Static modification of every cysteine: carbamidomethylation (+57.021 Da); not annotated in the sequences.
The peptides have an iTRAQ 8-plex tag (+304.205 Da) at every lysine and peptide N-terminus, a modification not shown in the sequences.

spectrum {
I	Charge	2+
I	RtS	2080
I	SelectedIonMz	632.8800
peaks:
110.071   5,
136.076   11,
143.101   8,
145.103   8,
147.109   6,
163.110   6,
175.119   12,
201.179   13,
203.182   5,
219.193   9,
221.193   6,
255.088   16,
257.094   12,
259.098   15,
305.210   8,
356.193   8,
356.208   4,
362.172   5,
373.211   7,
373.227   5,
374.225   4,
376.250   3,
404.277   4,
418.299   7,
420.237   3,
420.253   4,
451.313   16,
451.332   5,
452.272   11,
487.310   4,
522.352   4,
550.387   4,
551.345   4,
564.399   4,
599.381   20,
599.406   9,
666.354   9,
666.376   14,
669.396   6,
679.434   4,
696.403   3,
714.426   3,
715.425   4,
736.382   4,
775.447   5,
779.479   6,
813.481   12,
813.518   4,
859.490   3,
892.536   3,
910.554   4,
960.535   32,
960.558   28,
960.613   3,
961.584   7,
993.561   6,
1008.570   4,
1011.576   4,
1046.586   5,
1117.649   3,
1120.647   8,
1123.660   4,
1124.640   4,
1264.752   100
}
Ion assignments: {"y1": 175.12, "y5": 599.38, "y6": 714.43, "y7": 813.48, "b2": 551.35, "b3": 666.38, "b5": 892.54, "y3-NH3": 356.19, "y6-H2O": 696.40, "precursor": 1264.75, "tag ion": 305.21}
Sequence: FVDLLPTR, probable
Mods: only the fixed ones | Elemental formula: C52[13C]7H97N14[15N]O15 | Theoretical neutral mass: 1263.7494 Da | Precursor mass error: -3.1 ppm | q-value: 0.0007 | Observed mass: 1263.745 Da

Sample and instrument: Sample source (organism): Arachis hypogaea. Recorded for this sample: run type: fraction series; material: shell; extract: high-pH reversed-phase peptide fraction; itraq channels: mixed treatment conditions. The digest was prepared with trypsin. The data come from TripleTOF 5600.